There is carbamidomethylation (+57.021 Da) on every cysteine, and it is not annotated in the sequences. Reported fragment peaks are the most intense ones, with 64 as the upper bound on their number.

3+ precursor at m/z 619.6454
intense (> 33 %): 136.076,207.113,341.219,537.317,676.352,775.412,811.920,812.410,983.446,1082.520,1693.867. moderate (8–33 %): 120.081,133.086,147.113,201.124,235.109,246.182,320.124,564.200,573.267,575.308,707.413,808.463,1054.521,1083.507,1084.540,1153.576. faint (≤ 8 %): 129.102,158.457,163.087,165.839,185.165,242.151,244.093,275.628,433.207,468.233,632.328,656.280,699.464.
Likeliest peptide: YADQLIAEGVVTAEEVK plus a sodium ion in place of a proton (+21.982 Da), site not determined
Probability: 0.90
Runners-up: none
Protein: 2-oxoglutarate dehydrogenase, mitochondrial (LOC113495459, A0A7E5VP95)
Location: 552-568
Measured neutral mass: 1855.914 Da
Peak labels: y_1-H2O = 129.102; Y immonium = 136.076; y_1 = 147.113; VT internal = 201.124; a_2 = 207.113; b_2 = 235.109; QL internal = 242.151; DQ internal = 244.093; y_2 = 246.182; b_5-H2O = 573.267; y_5 = 575.308; y_6 = 676.352; b_7 = 775.412; y_15++ = 811.920; b_9 = 983.446; a_10 = 1054.521; b_10 = 1082.520; y_11 = 1153.576; y_16 = 1693.867

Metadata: The study's record names Spodoptera frugiperda and Trichoplusia ni. The sample: strain: High Five; material: cells; extract: tryptic peptides, high pH reversed-phase prefractionated; method: MaxQuant Andromeda peak list, HCD FTMS. Protein digestion was performed with trypsin. The software merged each recognised isotope cluster into one peak at charge 1.